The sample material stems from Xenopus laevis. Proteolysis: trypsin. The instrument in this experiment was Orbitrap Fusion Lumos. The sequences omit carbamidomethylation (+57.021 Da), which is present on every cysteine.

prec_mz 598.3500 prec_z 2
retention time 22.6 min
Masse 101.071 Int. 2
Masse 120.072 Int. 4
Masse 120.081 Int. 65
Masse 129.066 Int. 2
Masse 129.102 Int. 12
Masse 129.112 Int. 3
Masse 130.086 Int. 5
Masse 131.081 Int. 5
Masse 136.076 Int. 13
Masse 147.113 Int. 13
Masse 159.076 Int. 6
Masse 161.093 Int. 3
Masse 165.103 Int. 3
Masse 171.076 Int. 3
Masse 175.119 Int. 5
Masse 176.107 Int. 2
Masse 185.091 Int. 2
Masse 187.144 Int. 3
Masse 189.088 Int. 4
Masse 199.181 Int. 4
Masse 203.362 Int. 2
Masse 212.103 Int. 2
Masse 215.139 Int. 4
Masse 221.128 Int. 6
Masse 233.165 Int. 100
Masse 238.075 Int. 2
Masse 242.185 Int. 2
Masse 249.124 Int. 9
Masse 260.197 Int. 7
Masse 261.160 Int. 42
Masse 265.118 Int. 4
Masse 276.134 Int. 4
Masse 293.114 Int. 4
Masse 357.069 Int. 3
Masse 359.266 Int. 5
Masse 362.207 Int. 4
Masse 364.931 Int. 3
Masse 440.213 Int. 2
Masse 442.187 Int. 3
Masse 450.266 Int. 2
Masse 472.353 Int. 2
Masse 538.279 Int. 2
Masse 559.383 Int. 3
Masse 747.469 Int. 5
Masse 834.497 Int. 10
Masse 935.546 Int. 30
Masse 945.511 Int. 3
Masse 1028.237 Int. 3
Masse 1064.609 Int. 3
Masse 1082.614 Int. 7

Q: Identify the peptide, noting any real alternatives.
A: IFTSSTSLVLK (0.99)

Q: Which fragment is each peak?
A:
Imm-F	120.081
y1-18	129.102
y1-17	130.086
y1	147.113
int(TS-28)	161.093
int(TS-18)	171.076
int(TS)	189.088
int(FT-28)	221.128
a2	233.165
y2-18	242.185
int(FT)	249.124
y2	260.197
b2	261.160
y3	359.266
b3	362.207
y4	472.353
y5	559.383
y7	747.469
y8	834.497
y9	935.546
y10-18	1064.609
y10	1082.614

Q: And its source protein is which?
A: Nucleoporin 88kDa S homeolog (nup88.S, Q6DDV7), residues 149 to 159; the same sequence is also encoded elsewhere (other genes: 2).